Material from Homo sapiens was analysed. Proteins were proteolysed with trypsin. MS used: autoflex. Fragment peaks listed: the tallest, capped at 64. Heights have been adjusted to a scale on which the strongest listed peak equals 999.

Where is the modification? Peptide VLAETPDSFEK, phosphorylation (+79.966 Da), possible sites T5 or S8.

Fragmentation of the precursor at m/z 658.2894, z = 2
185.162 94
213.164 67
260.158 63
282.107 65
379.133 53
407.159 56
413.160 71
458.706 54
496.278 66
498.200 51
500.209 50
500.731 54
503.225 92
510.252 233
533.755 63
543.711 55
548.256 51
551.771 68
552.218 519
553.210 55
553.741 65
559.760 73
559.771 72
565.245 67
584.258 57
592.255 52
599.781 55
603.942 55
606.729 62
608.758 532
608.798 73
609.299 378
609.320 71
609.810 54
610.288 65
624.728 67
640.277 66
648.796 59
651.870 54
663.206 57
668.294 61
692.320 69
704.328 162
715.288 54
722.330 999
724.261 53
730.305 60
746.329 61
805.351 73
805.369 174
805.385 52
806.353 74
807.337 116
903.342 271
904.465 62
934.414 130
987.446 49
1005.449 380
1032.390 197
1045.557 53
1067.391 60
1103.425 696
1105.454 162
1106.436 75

The modification is assigned to T5: VLAET[Phospho]PDSFEK. Looking at y4 at 510.252 and y6 at 722.330, the match is with T5, not with S8.

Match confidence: 99%
Ion assignments: 510.252 [y4]; 722.330 [y6]; 903.342 [y7]; 1032.390 [y8]; 1103.425 [y9]; 552.218 [y9++]; 608.758 [y10++]; 213.164 [b2]; 704.328 [y6-H2O]; 805.369 [y7-H3PO4]; 934.414 [y8-H3PO4]; 1005.449 [y9-H3PO4]; 503.225 [y9-H3PO4++]; 543.711 [y9-NH3++]; 559.771 [y10-H3PO4++]; 496.278 [b5-H3PO4]; 185.162 [a2]; 609.299 [p-H3PO4++]